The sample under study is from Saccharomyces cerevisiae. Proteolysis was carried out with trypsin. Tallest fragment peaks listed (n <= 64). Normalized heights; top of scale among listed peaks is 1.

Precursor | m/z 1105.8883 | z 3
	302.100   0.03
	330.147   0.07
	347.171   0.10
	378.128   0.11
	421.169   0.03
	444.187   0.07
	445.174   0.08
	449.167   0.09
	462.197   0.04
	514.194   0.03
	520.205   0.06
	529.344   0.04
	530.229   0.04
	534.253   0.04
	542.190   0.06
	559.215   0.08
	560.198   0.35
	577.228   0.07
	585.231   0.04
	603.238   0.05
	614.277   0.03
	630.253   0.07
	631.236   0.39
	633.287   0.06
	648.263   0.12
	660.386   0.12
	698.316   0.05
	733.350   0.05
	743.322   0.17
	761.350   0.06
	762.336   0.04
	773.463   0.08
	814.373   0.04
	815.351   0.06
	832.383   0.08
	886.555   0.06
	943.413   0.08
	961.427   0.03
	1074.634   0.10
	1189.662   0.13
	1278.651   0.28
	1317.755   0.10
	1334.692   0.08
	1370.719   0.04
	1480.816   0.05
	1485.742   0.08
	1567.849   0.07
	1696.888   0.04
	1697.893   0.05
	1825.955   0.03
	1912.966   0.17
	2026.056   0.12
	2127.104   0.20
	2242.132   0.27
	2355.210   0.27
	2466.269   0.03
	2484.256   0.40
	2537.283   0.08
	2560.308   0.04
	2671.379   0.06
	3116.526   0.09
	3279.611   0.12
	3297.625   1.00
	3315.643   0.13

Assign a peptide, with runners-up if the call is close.
QAFDDAIAELDTLSEESYKDSTLIMQLLR
ID confidence: confident

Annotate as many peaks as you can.
529.344,y4
660.386,y5
773.463,y6
886.555,y7
1074.634,y9
1189.662,y10
1317.755,y11
1480.816,y12
1567.849,y13
1696.888,y14
1912.966,y16
2026.056,y17
2127.104,y18
2242.132,y19
2355.210,y20
2484.256,y21
1334.692,y23 2+
3116.526,y27
347.171,b3
462.197,b4
577.228,b5
648.263,b6
761.350,b7
832.383,b8
961.427,b9
2537.283,y22-H2O
330.147,b3-NH3
444.187,b4-H2O
445.174,b4-NH3
559.215,b5-H2O
560.198,b5-NH3
630.253,b6-H2O
631.236,b6-NH3
814.373,b8-H2O
815.351,b8-NH3
943.413,b9-H2O
733.350,a7
3315.643,prec
302.100,DDA internal
378.128,FDD internal
449.167,AFDD internal
1697.893,y14 iso1

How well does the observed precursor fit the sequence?
Against the calculated m/z of 1105.8815, the error is +6.1 ppm.

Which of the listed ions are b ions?
b3, b4, b5, b6, b7, b8 and b9.

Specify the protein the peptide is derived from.
Protein BMH1 (BMH1, P29311), residues 199 to 227; the same sequence is also encoded elsewhere (other genes: 1).

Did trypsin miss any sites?
1 in total, after K19.